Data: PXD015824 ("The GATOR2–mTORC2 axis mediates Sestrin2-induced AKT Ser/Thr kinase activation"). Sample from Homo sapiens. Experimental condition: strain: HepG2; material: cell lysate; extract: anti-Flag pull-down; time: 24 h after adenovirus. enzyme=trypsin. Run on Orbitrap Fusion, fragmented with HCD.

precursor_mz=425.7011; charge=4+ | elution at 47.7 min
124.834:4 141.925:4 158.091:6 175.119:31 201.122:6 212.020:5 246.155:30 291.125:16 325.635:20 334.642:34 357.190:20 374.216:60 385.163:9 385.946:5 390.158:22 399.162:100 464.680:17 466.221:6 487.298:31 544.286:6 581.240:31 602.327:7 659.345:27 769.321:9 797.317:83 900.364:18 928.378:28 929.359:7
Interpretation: DRGHDSEMIGDLQAR, very high, 99%
Modifications: none; Chemical formula: C67H110N24O26S; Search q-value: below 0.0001; Protein match: Rho-associated protein kinase 1 (ROCK1, Q13464); Location: 616-630; Order not shown by the fragments: D1-H4
Fragment ions:
399.162 → b7++
797.317 → b7
374.216 → y3
334.642 → b6++
581.240 → b5
175.119 → y1
487.298 → y4
246.155 → y2
659.345 → y6
390.158 → b7-H2O++
357.190 → y3-NH3
325.635 → b6-H2O++
464.680 → b8++
291.125 → b5++
769.321 → a7
602.327 → y5
466.221 → b4
158.091 → y1-NH3